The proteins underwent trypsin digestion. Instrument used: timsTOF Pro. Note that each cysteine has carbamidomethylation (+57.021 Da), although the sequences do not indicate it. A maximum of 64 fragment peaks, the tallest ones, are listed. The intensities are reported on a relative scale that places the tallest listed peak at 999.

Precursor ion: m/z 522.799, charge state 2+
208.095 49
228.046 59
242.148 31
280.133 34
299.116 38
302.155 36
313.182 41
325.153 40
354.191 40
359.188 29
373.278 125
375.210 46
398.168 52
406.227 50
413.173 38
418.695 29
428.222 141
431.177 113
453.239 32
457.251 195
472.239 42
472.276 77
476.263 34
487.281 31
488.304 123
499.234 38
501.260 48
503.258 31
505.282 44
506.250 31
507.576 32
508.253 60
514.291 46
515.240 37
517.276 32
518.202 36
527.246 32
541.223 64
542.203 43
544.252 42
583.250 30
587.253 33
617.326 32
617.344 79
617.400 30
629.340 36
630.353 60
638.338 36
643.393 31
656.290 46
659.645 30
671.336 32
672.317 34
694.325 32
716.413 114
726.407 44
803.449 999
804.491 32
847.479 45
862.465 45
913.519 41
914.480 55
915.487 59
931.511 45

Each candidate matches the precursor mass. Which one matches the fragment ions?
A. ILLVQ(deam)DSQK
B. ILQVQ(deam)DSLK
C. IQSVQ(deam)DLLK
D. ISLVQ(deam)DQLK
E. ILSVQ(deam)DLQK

Option C. Count of matched b and y ions: 1 for A, 1 for B, 8 for C, 1 for D and 1 for E.

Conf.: confident
Peak identities: 803.449 [y7], 457.251 [y8-H2O 2+], 373.278 [y3], 488.304 [y4], 716.413 [y6], 431.177 [internal SVQ(deam)D], 617.344 [y5], 915.487 [y8-NH3 isotope], 914.480 [y8-NH3], 931.511 [y8], 672.317 [b6], 242.148 [b2]